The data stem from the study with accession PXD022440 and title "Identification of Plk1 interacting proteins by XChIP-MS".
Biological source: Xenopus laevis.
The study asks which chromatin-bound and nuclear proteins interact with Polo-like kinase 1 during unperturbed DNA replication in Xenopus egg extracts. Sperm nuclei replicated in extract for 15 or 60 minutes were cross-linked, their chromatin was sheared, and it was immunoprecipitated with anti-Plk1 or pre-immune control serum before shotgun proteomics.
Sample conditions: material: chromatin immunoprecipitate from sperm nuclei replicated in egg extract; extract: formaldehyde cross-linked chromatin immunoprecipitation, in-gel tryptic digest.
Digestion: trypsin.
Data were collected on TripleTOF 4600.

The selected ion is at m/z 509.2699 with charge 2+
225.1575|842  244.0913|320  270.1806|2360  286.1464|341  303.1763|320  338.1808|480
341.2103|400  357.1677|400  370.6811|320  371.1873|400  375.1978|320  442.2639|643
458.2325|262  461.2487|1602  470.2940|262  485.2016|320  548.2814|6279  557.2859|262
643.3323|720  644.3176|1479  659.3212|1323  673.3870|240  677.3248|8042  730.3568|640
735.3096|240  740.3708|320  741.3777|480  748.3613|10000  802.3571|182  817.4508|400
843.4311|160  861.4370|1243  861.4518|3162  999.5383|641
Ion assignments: 270.1806 b3, 286.1464 y3-NH3, 303.1763 y3, 461.2487 y5, 548.2814 y6, 557.2859 b6, 659.3212 y7-H2O, 677.3248 y7, 730.3568 y8-H2O, 748.3613 y8, 843.4311 b10, 861.4370 y9
Sequences that fit: {"GVLAESGTGAR": "99%"}
Chemical formula: C41H72N14O16
Matched intensity: 72%
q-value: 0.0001
Source protein: Small ribosomal subunit protein uS5m (mrps5.L, A0A1L8G7F0)
Taxon: Xenopus laevis
Neutral mass: 1016.525 Da
Stretches of unproven order: G1-V2, G7-T8, G9-A10